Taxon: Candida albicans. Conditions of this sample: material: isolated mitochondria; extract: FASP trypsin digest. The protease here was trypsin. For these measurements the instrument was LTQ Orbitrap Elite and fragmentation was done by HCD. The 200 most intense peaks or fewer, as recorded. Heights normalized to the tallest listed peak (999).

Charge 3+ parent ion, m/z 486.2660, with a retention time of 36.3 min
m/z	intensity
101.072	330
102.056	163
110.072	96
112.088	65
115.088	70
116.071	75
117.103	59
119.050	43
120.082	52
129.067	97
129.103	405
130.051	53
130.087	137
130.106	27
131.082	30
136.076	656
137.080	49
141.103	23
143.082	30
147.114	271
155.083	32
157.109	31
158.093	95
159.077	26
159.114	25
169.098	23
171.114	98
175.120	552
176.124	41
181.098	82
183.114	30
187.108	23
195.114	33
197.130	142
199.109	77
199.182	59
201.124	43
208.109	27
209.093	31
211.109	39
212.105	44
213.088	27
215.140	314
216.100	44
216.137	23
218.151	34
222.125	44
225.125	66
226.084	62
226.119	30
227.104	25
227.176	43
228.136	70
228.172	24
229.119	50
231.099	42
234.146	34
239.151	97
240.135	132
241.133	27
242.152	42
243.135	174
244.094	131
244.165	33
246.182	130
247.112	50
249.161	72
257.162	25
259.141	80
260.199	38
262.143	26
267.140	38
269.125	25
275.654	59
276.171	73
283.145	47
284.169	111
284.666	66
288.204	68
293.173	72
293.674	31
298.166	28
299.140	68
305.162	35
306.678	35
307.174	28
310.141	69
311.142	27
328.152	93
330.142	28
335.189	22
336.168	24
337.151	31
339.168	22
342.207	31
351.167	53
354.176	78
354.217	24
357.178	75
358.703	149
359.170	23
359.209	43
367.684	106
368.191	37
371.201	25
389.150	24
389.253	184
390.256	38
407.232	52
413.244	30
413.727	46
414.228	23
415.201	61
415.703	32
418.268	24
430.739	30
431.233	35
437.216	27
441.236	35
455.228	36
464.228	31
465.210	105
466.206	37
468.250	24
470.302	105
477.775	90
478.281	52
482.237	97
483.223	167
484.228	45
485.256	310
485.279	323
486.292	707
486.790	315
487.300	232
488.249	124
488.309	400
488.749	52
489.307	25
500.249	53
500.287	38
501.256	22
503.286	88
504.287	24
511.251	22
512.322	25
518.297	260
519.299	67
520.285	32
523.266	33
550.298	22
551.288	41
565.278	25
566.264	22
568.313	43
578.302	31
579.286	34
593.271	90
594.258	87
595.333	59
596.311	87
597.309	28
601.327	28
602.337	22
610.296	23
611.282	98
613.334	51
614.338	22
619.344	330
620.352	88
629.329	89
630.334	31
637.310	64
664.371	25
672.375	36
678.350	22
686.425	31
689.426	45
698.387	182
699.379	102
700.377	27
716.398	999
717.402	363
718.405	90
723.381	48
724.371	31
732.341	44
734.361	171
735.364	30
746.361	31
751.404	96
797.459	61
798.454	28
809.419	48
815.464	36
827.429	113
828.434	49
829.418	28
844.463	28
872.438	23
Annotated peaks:
y1 +R	175.120
y2 +T	276.171
y3 +I	389.253
y4 +E	518.297
y5 +T	619.344
y6 +P	716.398
y6++	358.703
y7 +Q	844.463
b2 +QK	257.162
b4 +NE	500.249
b5 +L	613.334
b5++	307.174
y1-H2O	157.109
y1-NH3	158.093
y2-NH3	259.141
y4-H2O	500.287
y6-H2O	698.387
y7-NH3	827.429
y7-H2O++	413.727
b2-H2O	239.151
b2-NH3	240.135
b2-H2O++	120.082
b3-NH3	354.176
b4-H2O	482.237
b4-NH3	483.223
b5-NH3	596.311
b5-H2O++	298.166
b6-H2O	723.381
b6-NH3	724.371
a1	101.072
int. PTE-H2O	310.141
int. PTE	328.152
int. NEL-H2O	339.168
int. NEL	357.178
int. PTEI	441.236
int. ELQP	468.250
immonium E	102.056
immonium R-NH3	112.088
y1 isotope	176.124
int. PTE-H2O isotope	311.142
y3 isotope	390.256
y7-H2O++ isotope	414.228
b4-NH3 isotope	484.228
b4 isotope	501.256
y4 isotope	519.299
b5-NH3 isotope	597.309
b5 isotope	614.338
y5 isotope	620.352
y6 isotope	717.402
y6 2nd isotope	718.405
y7-NH3 isotope	828.434
Likeliest peptide: QKNELQPTEITR (very high, 99%)
Elemental formula: C61H105N19O22
Error: +5.5 ppm
Intensity explained: 35%
Protein match: Large ribosomal subunit protein mL38 (CAALFM_C203560CA, Q5AHD3)
Organism: Candida albicans
Order not shown by the fragments: Q1-K2, N3-E4